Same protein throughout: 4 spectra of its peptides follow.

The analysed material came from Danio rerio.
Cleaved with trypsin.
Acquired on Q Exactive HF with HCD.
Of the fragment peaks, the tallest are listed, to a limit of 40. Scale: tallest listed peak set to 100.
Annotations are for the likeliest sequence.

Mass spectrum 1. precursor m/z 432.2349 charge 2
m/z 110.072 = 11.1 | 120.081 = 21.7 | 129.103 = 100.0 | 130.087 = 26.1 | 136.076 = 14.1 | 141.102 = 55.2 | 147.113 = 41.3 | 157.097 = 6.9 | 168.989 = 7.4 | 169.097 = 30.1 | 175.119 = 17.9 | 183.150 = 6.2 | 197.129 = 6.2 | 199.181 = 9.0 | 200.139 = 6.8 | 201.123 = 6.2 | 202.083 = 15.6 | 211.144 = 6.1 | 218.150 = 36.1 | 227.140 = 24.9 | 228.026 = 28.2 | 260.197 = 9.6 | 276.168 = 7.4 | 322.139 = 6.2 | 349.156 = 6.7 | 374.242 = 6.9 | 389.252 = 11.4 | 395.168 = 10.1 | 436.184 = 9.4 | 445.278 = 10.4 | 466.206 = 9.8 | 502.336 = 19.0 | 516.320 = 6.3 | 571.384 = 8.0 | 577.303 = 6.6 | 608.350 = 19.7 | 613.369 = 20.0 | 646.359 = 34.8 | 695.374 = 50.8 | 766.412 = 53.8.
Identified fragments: 147.113: y1 +K, 260.197: y2 +I, 374.242: y3 +N, 445.278: y4 +A, 695.374: y6 +SY, 766.412: y7 +A, 169.097: b2 +PA, 129.103: y1-H2O, 130.087: y1-NH3, 141.102: a2, 322.139: internal-ASY, 436.184: internal-SYAN, 136.076: imm Y
Top hit: PASYANIK, near certain, 99%

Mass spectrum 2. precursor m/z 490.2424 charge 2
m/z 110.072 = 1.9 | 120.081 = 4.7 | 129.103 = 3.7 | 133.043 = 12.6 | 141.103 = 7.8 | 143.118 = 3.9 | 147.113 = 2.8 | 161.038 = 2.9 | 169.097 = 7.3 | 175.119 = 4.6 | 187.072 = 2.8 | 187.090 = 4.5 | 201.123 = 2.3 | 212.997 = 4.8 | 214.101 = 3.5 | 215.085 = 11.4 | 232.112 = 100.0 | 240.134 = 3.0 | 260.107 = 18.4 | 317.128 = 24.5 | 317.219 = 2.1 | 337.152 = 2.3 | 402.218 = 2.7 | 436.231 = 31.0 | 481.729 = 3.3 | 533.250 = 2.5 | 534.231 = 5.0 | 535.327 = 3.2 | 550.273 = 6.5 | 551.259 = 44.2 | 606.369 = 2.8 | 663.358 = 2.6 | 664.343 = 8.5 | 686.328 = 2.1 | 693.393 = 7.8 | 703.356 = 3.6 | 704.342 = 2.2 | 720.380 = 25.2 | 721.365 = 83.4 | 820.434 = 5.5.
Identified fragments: 175.119: y1 +R, 436.231: y4 +GFG, 550.273: y5 +N, 663.358: y6 +I, 720.380: y7 +G, 260.107: b2 +C[+57.0215]V, 317.128: b3 +G, 533.250: y5-NH3, 703.356: y7-NH3, 133.043: a1, 232.112: a2, 481.729: precursor-NH3++, 120.081: imm F
Top hit: C[+57.0215]VGINGFGR, near certain, 99%

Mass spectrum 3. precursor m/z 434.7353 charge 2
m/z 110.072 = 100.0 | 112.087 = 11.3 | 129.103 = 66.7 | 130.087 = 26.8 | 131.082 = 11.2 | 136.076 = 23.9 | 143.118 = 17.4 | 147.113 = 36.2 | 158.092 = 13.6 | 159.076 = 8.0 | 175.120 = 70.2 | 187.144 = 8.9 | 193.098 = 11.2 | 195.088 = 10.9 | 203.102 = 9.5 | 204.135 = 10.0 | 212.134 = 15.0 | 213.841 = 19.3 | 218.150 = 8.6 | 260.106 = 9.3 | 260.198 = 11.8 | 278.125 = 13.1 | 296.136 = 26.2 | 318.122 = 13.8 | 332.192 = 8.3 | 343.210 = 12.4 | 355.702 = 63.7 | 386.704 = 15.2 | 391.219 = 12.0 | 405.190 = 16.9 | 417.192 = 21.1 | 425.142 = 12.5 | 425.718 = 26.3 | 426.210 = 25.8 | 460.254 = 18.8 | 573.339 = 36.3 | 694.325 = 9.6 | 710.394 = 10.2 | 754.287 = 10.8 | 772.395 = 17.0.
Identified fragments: 147.113: y1 +K, 218.150: y2 +A, 332.192: y4 +GG, 460.254: y5 +Q, 573.339: y6 +I, 710.394: y7 +H, 355.702: y7++, 391.219: y8++ +A, 159.076: b2 +SA, 296.136: b3 +H, 129.103: y1-H2O, 130.087: y1-NH3, 278.125: b3-H2O, 131.082: a2, 110.072: imm H
Top hit: SAHIQGGAK, near certain, 99%

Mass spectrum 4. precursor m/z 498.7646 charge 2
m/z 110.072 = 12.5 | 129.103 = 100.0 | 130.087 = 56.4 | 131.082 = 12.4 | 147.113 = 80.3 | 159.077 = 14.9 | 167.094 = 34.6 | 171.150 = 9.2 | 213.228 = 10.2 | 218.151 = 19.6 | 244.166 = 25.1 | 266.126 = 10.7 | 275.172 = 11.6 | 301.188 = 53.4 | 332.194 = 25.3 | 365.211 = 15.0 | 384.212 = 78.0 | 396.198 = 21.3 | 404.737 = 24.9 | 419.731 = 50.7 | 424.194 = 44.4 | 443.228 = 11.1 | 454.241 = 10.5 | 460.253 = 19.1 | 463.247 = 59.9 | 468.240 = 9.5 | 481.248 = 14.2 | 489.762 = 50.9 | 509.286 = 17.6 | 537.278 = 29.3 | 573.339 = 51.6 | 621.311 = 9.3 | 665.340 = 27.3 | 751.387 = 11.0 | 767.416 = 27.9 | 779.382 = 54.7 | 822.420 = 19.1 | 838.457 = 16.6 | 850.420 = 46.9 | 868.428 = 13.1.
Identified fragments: 147.113: y1 +K, 218.151: y2 +A, 275.172: y3 +G, 332.194: y4 +G, 460.253: y5 +Q, 573.339: y6 +I, 767.416: y7 +H[+57.0215], 384.212: y7++, 838.457: y8 +A, 419.731: y8++, 463.247: y9++ +S, 159.077: b2 +AS, 424.194: b4 +AH[+57.0215], 537.278: b5 +I, 665.340: b6 +Q, 779.382: b8 +GG, 850.420: b9 +A, 129.103: y1-H2O, 130.087: y1-NH3, 443.228: y5-NH3, 454.241: y9-H2O++, 131.082: a2, 396.198: a4, 509.286: a5, 751.387: a8, 822.420: a9, 489.762: precursor-H2O++, 266.126: internal-AH[+57.0215], 110.072: imm H
Top hit: ASAH[+57.0215]IQGGAK, very likely, 90%

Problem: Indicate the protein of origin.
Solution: Glyceraldehyde-3-phosphate dehydrogenase 2 (gapdh-2, Q5MJ86).

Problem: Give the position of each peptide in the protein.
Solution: CVGINGFGR (5-13), ASAHIQGGAK (107-116), SAHIQGGAK (108-116), PASYANIK (252-259).

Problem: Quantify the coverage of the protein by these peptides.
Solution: That is 27 of 335 residues, so 8%.